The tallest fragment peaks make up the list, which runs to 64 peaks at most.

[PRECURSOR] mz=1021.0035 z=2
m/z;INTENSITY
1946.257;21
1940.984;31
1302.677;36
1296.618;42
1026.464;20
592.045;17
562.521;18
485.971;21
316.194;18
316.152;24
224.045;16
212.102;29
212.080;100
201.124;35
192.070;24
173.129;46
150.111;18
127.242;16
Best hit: TVDTTNISETDFDEVVKK
Confidence: uncertain
Alternatives: none close
Neutral mass: 2039.992 Da
Assigned peaks: a2 173.129; y11 1296.618; b2 201.124; b3 316.152

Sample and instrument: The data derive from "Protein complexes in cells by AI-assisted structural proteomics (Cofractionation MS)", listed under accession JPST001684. In terms of species, the sample is from Bacillus subtilis subsp. subtilis str. 168. The peptides come from proteins digested with trypsin. Instrument for these spectra: Q Exactive.